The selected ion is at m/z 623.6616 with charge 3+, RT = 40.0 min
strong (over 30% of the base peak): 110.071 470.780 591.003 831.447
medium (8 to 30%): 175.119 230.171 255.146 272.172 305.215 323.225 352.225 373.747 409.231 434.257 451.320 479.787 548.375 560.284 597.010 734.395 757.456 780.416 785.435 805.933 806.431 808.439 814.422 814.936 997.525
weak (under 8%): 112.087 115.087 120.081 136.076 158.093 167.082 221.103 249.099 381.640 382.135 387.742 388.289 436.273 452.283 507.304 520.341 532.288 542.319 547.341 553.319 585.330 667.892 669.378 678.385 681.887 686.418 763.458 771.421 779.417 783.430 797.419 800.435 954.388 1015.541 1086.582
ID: (+304.21)-ELRAPS(+79.97)PPVEHPR (very high)
PTMs: a TMTpro tag on the N-terminus and phosphorylation on S6
Elemental formula: C73[13C]7H131N22[15N]2O25P
Theoretical neutral mass: 1867.9630 Da
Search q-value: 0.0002
Organism: Homo sapiens
Identified fragments:
mz,ion
110.07,imm H
112.09,imm R-NH3
158.09,y1-NH3
175.12,y1
255.15,y2-NH3
272.17,y2
305.22,cleaved tag
352.23,b3 2+
387.74,b4 2+
409.23,y3
434.26,b1
436.27,b5 2+
470.78,b6-H3PO4 2+
547.34,b2
560.28,int(PPVEH)
591.00,p-H3PO4 3+
669.38,y12-H3PO4 2+
681.89,b10-H3PO4 2+
686.42,b3-NH3
734.40,y6
757.46,b4-NH3
814.42,y7-NH3
831.45,y7
997.53,y9-H3PO4

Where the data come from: Material from Homo sapiens was analysed. Experimental condition: strain: HEC-50B; material: cells; time: 12 days culture; extract: phosphopeptides (Fe-NTA enrichment); mixed conditions: wild type and MAPK14 knockout, 2D monolayer and 3D spheroid; fraction: 4. Enzymatic digestion was performed using trypsin. Mass spectrometer: Orbitrap Exploris 480. Fragmentation method: HCD.